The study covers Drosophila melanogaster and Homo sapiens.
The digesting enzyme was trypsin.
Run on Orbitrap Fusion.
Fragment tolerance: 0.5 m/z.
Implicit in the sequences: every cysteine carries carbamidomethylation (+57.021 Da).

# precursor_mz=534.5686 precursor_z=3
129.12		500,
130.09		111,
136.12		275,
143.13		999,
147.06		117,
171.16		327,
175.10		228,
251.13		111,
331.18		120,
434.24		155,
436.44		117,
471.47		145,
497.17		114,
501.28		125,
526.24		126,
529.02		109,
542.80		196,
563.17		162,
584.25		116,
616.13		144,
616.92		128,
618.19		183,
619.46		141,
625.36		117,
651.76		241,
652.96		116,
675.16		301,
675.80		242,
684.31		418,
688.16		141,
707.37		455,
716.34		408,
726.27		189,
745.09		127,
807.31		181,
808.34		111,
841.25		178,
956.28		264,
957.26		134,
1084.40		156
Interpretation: AVEAM(ox)KDDYECVR - 99%
Modifications: oxidation on M5
Chemical formula: C65H104N18O25S2
Theoretical neutral mass: 1600.6861 Da
Share of listed intensity explained: 53%
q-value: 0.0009
From protein: Integrator complex subunit 4 (IntS4, Q9W3E1)
Observed mass: 1600.684 Da
Order not fixed by the main ion series: A1-V2, C11-V12
Peak annotations:
136.12	immonium Y
143.13	a2
171.16	b2
175.10	y1
434.24	y3
542.80	y8²⁺
563.17	y4
616.13	y9²⁺
651.76	y10²⁺
707.37	y11-H2O²⁺
716.34	y11²⁺
726.27	y5
841.25	y6
956.28	y7
957.26	y7 M+1
1084.40	y8